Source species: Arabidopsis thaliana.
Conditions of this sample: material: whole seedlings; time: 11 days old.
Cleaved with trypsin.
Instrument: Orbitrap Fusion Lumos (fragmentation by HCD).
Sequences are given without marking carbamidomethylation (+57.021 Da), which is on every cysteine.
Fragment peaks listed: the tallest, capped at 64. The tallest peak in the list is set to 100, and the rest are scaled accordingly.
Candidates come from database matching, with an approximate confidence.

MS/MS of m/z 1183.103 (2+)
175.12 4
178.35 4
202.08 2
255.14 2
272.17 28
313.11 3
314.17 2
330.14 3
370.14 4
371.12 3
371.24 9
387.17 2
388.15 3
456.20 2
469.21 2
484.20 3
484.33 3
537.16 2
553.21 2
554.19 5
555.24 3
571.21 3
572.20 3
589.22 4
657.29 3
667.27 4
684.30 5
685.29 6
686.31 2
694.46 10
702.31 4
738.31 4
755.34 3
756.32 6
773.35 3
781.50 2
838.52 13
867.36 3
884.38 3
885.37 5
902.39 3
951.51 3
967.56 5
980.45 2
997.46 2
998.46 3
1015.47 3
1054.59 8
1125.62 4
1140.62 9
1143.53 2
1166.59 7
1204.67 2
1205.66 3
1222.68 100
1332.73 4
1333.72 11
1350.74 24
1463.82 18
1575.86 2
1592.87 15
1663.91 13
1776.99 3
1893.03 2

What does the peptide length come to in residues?
The peptide has 23 residues.

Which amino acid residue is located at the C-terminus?
R, that is, arginine.

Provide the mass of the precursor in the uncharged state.
The expression (m/z − 1.00728) × 2 evaluates to 2364.191 Da.

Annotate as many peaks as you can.
175.12: y1 +R, 272.17: y2 +P, 371.24: y3 +V, 484.33: y4 +L, 694.46: y6 +PL, 781.50: y7 +S, 838.52: y8 +G, 967.56: y9 +E, 1054.59: y10 +S, 1222.68: y12 +PA, 1350.74: y13 +Q, 1463.82: y14 +L, 1592.87: y15 +E, 1663.91: y16 +A, 1776.99: y17 +L, 202.08: b2 +SN, 330.14: b3 +Q, 387.17: b4 +G, 589.22: b6 +SD, 702.31: b7 +L, 773.35: b8 +A, 902.39: b9 +E, 1015.47: b10 +L, 1143.53: b11 +Q, 255.14: y2-NH3, 1204.67: y12-H2O, 1205.66: y12-NH3, 1332.73: y13-H2O, 1333.72: y13-NH3, 313.11: b3-NH3, 370.14: b4-NH3, 571.21: b6-H2O, 572.20: b6-NH3, 684.30: b7-H2O, 685.29: b7-NH3, 755.34: b8-H2O, 756.32: b8-NH3, 884.38: b9-H2O, 885.37: b9-NH3, 997.46: b10-H2O, 314.17: internal LAE, 388.15: internal QGSD

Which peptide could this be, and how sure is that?
SNQGSDLAELQPASEGSPLLVPR (99%)

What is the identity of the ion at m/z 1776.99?
Assignment for m/z 1776.99: y17, i.e. the last 17 residues (LAELQPASEGSPLLVPR), charge 1+.

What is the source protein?
4-hydroxy-3-methylbut-2-en-1-yl diphosphate synthase (ferredoxin), chloroplastic (ISPG, F4K0E8), residues 50 to 72 (not unique: other genes encoding it, 2).

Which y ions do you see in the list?
y1, y2, y3, y4, y6, y7, y8, y9, y10, y12, y13, y14, y15, y16 and y17.

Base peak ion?
The peak at m/z 1222.68 belongs to y12, i.e. the last 12 residues (PASEGSPLLVPR), charge 1+.